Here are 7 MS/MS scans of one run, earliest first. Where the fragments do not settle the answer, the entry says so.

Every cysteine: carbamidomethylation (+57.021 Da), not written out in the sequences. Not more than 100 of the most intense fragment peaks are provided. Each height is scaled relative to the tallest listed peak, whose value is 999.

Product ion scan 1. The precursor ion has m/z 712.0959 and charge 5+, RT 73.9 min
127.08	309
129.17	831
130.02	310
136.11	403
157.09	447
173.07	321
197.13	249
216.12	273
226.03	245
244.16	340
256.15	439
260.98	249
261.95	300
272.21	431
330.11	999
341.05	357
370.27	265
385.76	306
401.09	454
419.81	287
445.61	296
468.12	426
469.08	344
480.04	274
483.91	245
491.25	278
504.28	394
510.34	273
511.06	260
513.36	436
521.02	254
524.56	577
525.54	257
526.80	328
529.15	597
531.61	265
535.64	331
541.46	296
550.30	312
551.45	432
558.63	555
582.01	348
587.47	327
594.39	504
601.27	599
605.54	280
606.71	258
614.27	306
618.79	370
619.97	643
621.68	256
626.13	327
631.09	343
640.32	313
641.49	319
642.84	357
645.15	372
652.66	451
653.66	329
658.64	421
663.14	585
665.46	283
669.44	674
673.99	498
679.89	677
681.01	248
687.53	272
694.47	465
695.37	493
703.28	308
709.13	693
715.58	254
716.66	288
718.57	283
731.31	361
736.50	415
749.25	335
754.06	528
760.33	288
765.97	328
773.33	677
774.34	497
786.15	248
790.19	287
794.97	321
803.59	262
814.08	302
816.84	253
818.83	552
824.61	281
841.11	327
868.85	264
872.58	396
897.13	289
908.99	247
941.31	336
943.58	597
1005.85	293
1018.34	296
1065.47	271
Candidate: EAM(+15.99)AIS(+79.97)EHNVKDDSDLS(+79.97)DKDNEYDEEKPR with an M+1 precursor, 55% / EAM(+15.99)AISEHNVKDDS(+79.97)DLS(+79.97)DKDNEYDEEKPR with an M+1 precursor, 15% / EAM(+15.99)AIS(+79.97)EHNVKDDS(+79.97)DLSDKDNEYDEEKPR with an M+1 precursor, 10%
Positional isomers that this scan does not fully resolve.
Marked peaks (top candidate):
| m/z | ion |
|---|---|
| 136.11 | immonium Y |
| 173.07 | a2 |
| 272.21 | y2 |
| 491.25 | b9-H3PO4²⁺ |
| 529.15 | y4 |
| 773.33 | y6 |
| 1018.34 | b18-H3PO4²⁺ |
| 1065.47 | y8 |

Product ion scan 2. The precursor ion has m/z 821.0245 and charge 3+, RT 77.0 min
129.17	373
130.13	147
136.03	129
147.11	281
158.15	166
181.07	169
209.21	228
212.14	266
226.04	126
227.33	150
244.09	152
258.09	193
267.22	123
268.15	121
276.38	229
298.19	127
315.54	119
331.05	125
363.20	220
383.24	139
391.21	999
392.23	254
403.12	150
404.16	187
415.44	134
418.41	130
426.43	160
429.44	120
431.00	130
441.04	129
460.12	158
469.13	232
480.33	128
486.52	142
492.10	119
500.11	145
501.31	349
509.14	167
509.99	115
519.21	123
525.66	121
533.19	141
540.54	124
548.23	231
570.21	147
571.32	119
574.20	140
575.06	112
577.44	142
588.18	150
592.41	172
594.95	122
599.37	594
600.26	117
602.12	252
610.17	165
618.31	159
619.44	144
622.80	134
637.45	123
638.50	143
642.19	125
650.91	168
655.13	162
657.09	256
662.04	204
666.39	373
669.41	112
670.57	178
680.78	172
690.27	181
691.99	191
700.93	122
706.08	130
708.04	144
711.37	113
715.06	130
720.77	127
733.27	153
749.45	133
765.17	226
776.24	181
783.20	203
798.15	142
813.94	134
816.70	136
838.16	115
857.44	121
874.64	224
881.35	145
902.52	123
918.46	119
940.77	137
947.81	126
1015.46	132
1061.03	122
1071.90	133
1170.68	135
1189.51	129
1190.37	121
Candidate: HAPPPVPNETDNDS(+79.97)QYVQDEK with an M+1 precursor, 45% / HAPPPVPNET(+79.97)DNDSQYVQDEK with an M+1 precursor, 35% / HAPPPVPNETDNDSQY(+79.97)VQDEK with an M+1 precursor, 10%
Positional isomers that this scan does not fully resolve.
From protein: Oxysterol-binding protein homolog 2 (OSH2, Q12451); Taxon: Saccharomyces cerevisiae
Marked peaks (top candidate):
| m/z | ion |
|---|---|
| 129.17 | y1-H2O |
| 136.03 | immonium Y |
| 147.11 | y1 |
| 209.21 | b2 |
| 391.21 | y3 |
| 392.23 | y3 M+1 |
| 501.31 | y4-H2O |
| 519.21 | y4 |
| 599.37 | b6 |
| 600.26 | b6 M+1 |
| 618.31 | y5 |

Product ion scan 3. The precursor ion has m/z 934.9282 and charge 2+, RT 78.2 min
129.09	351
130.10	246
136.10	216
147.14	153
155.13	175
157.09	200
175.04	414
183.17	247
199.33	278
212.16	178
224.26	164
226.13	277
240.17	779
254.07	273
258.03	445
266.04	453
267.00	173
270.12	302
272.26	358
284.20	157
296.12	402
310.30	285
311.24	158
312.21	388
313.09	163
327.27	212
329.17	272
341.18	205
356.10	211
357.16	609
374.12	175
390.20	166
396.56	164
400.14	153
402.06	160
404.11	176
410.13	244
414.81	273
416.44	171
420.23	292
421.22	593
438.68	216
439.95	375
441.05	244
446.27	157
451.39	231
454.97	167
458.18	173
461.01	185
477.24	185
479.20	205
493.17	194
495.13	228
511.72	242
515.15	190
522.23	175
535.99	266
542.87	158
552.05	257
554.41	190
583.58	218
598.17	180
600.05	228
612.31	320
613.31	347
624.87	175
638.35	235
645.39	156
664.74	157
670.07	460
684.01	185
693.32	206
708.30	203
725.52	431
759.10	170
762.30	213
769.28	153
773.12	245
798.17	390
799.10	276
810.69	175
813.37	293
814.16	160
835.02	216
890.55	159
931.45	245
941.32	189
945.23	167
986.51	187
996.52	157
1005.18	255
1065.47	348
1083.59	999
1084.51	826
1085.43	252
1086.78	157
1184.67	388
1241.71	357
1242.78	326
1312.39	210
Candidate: SST(+79.97)VTAGTPSSSSSIQYK with an M+1 precursor, 50% / SSTVT(+79.97)AGTPSSSSSIQYK with an M+1 precursor, 35% / SS(+79.97)TVTAGTPSSSSSIQYK with an M+1 precursor, 10%
Positional isomers that this scan does not fully resolve.
From protein: Serine/threonine-protein kinase KIC1 (KIC1, P38692); Taxon: Saccharomyces cerevisiae
Marked peaks (top candidate):
| m/z | ion |
|---|---|
| 129.09 | y1-H2O |
| 136.10 | immonium Y |
| 147.14 | y1 or a2 |
| 157.09 | b2-H2O |
| 175.04 | b2 |
| 310.30 | y2 |
| 356.10 | b3 |
| 357.16 | b4-H3PO4 |
| 638.35 | y5 |
| 725.52 | y6 |
| 986.51 | y9 |
| 1083.59 | y10 |
| 1084.51 | y10 M+1 |
| 1184.67 | y11 |
| 1241.71 | y12 |
| 1242.78 | y12 M+1 |

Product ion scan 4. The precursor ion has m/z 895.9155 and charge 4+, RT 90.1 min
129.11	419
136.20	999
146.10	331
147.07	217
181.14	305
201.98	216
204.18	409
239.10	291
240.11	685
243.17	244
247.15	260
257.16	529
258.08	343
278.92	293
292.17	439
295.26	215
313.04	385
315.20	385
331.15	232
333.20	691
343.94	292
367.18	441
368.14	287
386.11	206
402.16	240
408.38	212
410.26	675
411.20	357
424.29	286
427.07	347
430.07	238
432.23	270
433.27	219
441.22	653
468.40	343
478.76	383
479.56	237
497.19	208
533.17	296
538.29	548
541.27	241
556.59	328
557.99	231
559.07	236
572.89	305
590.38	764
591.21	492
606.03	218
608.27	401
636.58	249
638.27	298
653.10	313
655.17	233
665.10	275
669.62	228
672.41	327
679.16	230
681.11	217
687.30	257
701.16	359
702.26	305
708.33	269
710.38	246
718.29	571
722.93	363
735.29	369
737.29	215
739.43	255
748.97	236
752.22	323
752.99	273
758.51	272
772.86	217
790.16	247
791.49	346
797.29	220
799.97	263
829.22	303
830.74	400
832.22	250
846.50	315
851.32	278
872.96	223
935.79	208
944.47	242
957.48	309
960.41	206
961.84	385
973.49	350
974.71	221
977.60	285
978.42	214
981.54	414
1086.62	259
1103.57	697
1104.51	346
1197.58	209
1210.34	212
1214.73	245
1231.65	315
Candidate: MDYQPSQQPDSLQNQGFQQQQEQQQGTVEGK with an M+1 precursor, 98%
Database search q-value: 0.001; From protein: SNF1 protein kinase subunit beta-3 (GAL83, Q04739); Taxon: Saccharomyces cerevisiae
Marked peaks:
| m/z | ion |
|---|---|
| 129.11 | y1-H2O |
| 136.20 | immonium Y |
| 204.18 | y2 |
| 247.15 | b2 |
| 333.20 | y3 |
| 410.26 | b3 |
| 432.23 | y4 |
| 538.29 | b4 |
| 590.38 | y6 |
| 718.29 | y7 |
| 846.50 | y8 |
| 960.41 | b8-H2O |
| 1086.62 | y19-H2O²⁺ or y10-NH3 |
| 1103.57 | y10 |
| 1104.51 | y10 M+1 |
| 1231.65 | y11 |

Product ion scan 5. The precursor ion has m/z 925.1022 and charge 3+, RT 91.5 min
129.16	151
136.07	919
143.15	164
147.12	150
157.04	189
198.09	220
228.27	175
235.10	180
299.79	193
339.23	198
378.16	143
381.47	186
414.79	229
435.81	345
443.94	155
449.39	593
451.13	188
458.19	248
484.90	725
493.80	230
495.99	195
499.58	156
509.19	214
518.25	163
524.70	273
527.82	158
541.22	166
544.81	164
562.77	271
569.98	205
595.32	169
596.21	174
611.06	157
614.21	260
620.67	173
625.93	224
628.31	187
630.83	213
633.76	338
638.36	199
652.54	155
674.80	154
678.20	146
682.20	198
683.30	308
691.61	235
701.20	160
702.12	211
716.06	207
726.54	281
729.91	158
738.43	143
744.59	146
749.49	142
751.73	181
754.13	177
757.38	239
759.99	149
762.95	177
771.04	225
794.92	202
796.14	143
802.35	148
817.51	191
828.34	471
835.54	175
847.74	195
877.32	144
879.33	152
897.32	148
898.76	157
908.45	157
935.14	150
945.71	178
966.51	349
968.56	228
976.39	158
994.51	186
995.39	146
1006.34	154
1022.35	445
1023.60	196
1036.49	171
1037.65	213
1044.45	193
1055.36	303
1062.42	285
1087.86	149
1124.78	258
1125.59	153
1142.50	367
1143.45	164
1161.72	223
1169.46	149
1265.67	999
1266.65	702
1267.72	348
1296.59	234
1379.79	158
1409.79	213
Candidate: RAS(+79.97)FSAQSASSYALPDQSSLEQHPK with an M+1 precursor, 75% / RASFS(+79.97)AQSASSYALPDQSSLEQHPK with an M+1 precursor, 20%
Positional isomers that this scan does not fully resolve.
From protein: Regulatory protein ADR1 (ADR1, P07248); Taxon: Saccharomyces cerevisiae
Marked peaks (top candidate):
| m/z | ion |
|---|---|
| 129.16 | a1 or y1-H2O |
| 136.07 | immonium Y |
| 147.12 | y1 |
| 198.09 | b3²⁺ |
| 228.27 | b2 |
| 378.16 | b3-NH3 |
| 414.79 | b7²⁺ |
| 458.19 | b8²⁺ |
| 493.80 | b9²⁺ |
| 509.19 | y4 |
| 633.76 | y11²⁺ |
| 638.36 | y5 |
| 682.20 | b6-H2O |
| 683.30 | b6-NH3 |
| 754.13 | b15-H3PO4²⁺ or b14²⁺ |
| 828.34 | b7 |
| 897.32 | b8-H2O |
| 908.45 | y8-NH3 |
| 1055.36 | b10-H2O |
| 1062.42 | b11-H3PO4 |
| 1142.50 | b11-H2O |
| 1143.45 | b11-H2O M+1 |
| 1265.67 | y11 |
| 1266.65 | y11 M+1 |
| 1296.59 | b13-H3PO4 |

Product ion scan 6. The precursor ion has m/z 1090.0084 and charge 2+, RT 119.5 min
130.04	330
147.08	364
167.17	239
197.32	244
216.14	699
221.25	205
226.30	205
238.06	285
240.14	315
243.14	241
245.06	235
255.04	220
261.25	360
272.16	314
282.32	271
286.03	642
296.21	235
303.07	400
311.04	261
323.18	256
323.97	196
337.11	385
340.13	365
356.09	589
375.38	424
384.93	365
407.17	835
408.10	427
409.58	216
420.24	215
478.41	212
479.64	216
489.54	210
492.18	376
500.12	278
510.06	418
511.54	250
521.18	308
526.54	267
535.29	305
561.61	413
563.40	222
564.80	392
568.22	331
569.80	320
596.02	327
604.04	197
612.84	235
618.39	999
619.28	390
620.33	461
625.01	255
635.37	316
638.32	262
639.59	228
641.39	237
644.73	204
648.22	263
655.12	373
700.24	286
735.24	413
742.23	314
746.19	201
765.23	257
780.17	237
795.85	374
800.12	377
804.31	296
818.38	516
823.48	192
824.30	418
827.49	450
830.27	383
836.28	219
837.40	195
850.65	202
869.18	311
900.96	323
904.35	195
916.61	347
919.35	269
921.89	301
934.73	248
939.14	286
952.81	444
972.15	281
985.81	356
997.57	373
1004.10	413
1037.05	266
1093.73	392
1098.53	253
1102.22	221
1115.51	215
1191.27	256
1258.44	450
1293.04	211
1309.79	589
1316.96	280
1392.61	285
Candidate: TNSAIS(+79.97)QSPVNYAFPNPYK with an M+1 precursor, 50% / TNSAISQS(+79.97)PVNYAFPNPYK with an M+1 precursor, 30%
Positional isomers that this scan does not fully resolve.
Marked peaks (top candidate):
| m/z | ion |
|---|---|
| 147.08 | y1 |
| 216.14 | b2 |
| 303.07 | b3 |
| 356.09 | b4-H2O |
| 407.17 | y3 |
| 521.18 | y4 |
| 618.39 | y5 |
| 619.28 | y5 M+1 |
| 765.23 | b7-NH3 or y6 |
| 818.38 | y7-H2O |
| 836.28 | y7 |
| 869.18 | b8 |
| 1309.79 | y11 |

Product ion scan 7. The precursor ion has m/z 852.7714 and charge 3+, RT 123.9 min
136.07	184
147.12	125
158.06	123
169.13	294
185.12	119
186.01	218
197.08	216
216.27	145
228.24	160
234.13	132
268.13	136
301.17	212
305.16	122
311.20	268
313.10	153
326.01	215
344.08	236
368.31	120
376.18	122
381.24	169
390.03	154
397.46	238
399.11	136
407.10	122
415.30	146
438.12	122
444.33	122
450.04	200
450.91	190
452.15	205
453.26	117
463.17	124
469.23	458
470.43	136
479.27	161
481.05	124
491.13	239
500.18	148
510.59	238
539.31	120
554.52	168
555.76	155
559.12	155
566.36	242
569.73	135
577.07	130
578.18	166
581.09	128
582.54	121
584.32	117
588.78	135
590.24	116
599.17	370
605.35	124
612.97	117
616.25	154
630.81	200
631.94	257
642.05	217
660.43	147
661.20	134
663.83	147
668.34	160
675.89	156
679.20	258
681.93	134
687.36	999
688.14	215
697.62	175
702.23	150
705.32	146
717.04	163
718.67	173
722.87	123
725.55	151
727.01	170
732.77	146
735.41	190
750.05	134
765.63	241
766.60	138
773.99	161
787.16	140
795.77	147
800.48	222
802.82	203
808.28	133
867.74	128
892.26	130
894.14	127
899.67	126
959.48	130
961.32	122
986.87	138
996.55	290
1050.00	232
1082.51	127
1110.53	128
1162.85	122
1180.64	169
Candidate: NATGAAIPVAGPSST(+79.97)PSPVIPVADASK with an M+1 precursor, 45% / NATGAAIPVAGPSSTPS(+79.97)PVIPVADASK with an M+1 precursor, 25% / NATGAAIPVAGPSS(+79.97)TPSPVIPVADASK with an M+1 precursor, 15% / NATGAAIPVAGPS(+79.97)STPSPVIPVADASK with an M+1 precursor, 5%
Positional isomers that this scan does not fully resolve.
From protein: General negative regulator of transcription subunit 3 (NOT3, P06102); Taxon: Saccharomyces cerevisiae
Marked peaks (top candidate):
| m/z | ion |
|---|---|
| 147.12 | y1 |
| 158.06 | a2 |
| 186.01 | b2 |
| 234.13 | y2 |
| 305.16 | y3 |
| 344.08 | b4 |
| 469.23 | b6-NH3 |
| 491.13 | y5 |
| 554.52 | b13²⁺ |
| 590.24 | y6 |
| 599.17 | b7 |
| 687.36 | y7 |
| 800.48 | y8 |
| 996.55 | y10 |
| 1180.64 | y12 |

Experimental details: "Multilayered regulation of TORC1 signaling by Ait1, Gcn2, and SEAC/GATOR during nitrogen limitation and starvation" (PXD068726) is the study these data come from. The sample was obtained from Saccharomyces cerevisiae. Digest: trypsin. Acquisition instrument: Orbitrap Fusion Lumos. Expect fragment mass errors of up to 0.5 m/z.